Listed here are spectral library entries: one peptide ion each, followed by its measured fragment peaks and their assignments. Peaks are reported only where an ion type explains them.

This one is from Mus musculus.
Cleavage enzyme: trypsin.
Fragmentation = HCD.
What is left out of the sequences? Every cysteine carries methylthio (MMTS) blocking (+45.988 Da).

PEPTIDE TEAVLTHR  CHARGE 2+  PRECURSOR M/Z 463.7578
72.081(228) imm V
74.061(321) a1
84.045(109) imm E-H2O
86.097(109) imm L/I
102.055(143) imm E
110.072(999) imm H
175.119(139) y1
203.103(452) a2
231.098(401) b2
302.135(227) b3
348.711(59) y6^2
413.226(193) y3
526.310(331) y4
625.378(140) y5
696.415(296) y6
Probability: 0.99

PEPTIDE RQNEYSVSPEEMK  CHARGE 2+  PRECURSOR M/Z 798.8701
147.113(422) y1
278.153(598) y2
356.145(330) int PEE
389.184(289) y3-H2O
407.195(195) y3
482.727(90) b8^2
633.290(603) y5
720.322(337) y6
778.345(78) b6
789.865(271) prec-H2O^2
790.363(435) prec-H2O^2 13C
849.420(211) a7
877.417(575) b7
936.456(113) a8
946.437(188) b8-H2O
964.447(999) b8
1190.541(426) b10
1319.585(898) b11
1422.619(77) y12-H2O
1450.625(322) b12
Probability: 0.99